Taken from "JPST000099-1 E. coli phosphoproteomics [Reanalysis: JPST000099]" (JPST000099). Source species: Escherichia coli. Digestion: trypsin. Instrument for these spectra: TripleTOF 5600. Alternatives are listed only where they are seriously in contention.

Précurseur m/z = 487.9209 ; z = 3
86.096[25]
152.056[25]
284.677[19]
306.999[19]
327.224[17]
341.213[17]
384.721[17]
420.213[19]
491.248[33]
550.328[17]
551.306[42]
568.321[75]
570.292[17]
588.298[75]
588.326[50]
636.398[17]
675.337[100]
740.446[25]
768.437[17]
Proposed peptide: (ac)-M(ox)RLNTLSPAEGSK
Reliability: 90%
Chemical formula: C60H104N18O22S; Calculated mass: 1460.7293 Da; Intensity explained: 43%; Bond coverage: 4 of 12; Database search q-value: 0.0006; Protein: Large ribosomal subunit protein uL15 (rplO, P66072); Position in protein: 1-13; Protein's organism: Escherichia coli
Marked peaks: 675.337 is y7 | 588.298 is y6 | 491.248 is y5 | 86.096 is imm. L/I | 420.213 is y4 | 570.292 is y6-H2O